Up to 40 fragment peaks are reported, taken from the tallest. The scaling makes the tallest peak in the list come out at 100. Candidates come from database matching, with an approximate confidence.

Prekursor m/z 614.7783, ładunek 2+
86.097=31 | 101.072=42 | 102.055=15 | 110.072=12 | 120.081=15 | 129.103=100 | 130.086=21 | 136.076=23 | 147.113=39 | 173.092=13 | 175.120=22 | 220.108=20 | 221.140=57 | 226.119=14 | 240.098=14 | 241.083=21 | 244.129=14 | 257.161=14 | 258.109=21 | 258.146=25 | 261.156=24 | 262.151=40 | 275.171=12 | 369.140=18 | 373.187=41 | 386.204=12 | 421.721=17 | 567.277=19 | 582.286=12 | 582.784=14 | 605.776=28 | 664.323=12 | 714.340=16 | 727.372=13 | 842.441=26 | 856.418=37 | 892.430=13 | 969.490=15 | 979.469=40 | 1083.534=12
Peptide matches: {"QEQEFYEQK": 0.99}
PTMs: none; Precursor mass error: +1.0 ppm; Share of listed intensity explained: 48%; Bond coverage: 5 of 8; Protein match: E3 ubiquitin-protein ligase RNF216 (Rnf216, P58283); Organism: Mus musculus; Observed mass: 1227.542 Da
Ions assigned: 101.072 is a1 | 102.055 is E immonium | 120.081 is F immonium | 129.103 is y1-H2O | 130.086 is y1-NH3 | 136.076 is Y immonium | 147.113 is y1 | 240.098 is b2-H2O | 241.083 is b2-NH3 | 257.161 is y2-H2O | 258.109 is b2 | 258.146 is y2-NH3 | 275.171 is y2 | 369.140 is b3-NH3 | 386.204 is y3-H2O | 567.277 is y4 | 605.776 is precursor-H2O^2+ | 714.340 is y5

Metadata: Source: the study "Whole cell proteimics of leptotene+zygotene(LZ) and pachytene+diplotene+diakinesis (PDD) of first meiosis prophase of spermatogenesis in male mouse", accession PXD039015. This sample is of Mus musculus origin. The enzyme used for digestion was trypsin. Setup: Q Exactive Plus, HCD.